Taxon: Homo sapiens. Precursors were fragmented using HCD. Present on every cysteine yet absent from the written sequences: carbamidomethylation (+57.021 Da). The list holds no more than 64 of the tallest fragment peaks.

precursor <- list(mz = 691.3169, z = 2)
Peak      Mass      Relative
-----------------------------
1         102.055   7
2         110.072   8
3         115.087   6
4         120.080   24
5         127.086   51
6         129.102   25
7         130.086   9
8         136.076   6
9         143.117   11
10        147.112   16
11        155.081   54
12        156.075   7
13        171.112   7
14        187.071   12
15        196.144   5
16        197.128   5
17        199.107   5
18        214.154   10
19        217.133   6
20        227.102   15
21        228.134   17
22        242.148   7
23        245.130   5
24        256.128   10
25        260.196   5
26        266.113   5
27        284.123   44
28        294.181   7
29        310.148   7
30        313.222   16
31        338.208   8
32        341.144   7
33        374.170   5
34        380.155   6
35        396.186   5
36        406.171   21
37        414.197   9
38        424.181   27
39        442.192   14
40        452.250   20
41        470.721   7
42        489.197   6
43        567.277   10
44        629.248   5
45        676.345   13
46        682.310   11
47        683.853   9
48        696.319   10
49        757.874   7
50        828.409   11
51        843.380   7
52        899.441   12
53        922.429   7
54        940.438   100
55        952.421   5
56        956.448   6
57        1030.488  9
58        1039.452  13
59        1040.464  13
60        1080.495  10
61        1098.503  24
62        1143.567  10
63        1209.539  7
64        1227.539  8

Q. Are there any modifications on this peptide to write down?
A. No, none to report.

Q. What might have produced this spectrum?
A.
* GPEGTPFEDGTFK, 0.99

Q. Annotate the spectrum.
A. imm. E at 102.055, imm. F at 120.080, a2 at 127.086, y1-H2O at 129.102, y1-NH3 at 130.086, y1 at 147.112, b2 at 155.081, TP-CO internal at 171.112, EG internal at 187.071, TP internal at 199.107, PF-CO internal at 217.133, PE internal at 227.102, PF internal at 245.130, a3 at 256.128, b3-H2O at 266.113, b3 at 284.123, y2 at 294.181, b4 at 341.144, PFE internal at 374.170, a5 at 414.197, b5-H2O at 424.181, b5 at 442.192, y4 at 452.250, y8++ at 470.721, PFED internal at 489.197, y5 at 567.277, p-H2O++ at 682.310, y6 at 696.319, y7 at 843.380, y8-H2O at 922.429, y8 at 940.438, y10-H2O at 1080.495, y10 at 1098.503, y11-H2O at 1209.539, y11 at 1227.539

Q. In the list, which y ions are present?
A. y1, y2, y4, y5, y6, y7, y8, y10 and y11.

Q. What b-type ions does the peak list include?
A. b2, b3, b4 and b5.

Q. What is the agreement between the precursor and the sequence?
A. The theoretical m/z is 691.3172, which gives an error of -0.4 ppm.